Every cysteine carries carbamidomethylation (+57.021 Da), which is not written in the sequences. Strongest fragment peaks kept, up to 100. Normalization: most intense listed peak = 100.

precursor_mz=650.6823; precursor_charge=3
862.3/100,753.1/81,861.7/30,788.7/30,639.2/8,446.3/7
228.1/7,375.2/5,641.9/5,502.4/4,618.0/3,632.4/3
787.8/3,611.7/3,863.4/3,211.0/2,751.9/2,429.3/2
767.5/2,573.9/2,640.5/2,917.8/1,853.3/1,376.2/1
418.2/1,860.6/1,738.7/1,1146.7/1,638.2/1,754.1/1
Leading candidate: VQFAPEK[Label:2H(4)]PGPQPSAETTR[Label:13C(6)] [90%]
Modifications: a SILAC label on K7 and a heavy SILAC label on R18
Error: -0.1 ppm
Protein's organism: Homo sapiens
Stretches of unproven order: P5-K7, P8-Q11, P12-R18
Identified fragments:
767.5  y7
1146.7  y11
753.1  y14++ +PEK[Label:2H(4)]
502.4  y14+++
788.7  y15++ +A
862.3  y16++ +F
618.0  y17+++ +Q
228.1  b2 +VQ
375.2  b3 +F
446.3  b4 +A
211.0  b2-NH3
429.3  b4-NH3
376.2  b3 isotope

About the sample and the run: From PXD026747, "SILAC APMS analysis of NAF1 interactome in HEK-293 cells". Source species: Homo sapiens. SILAC (light/medium/heavy) GFP-Trap IP, SDS-PAGE, ten gel slices, in-gel trypsin digestion, nanoLC on LTQ Orbitrap Elite, CID in ion trap. Sample conditions: strain: Flp-In T-REx 293; material: cells; time: 3 h induction. Protease: trypsin. MS instrument: LTQ Orbitrap Elite. Low-resolution MS/MS; allow 0.5 m/z on fragment masses.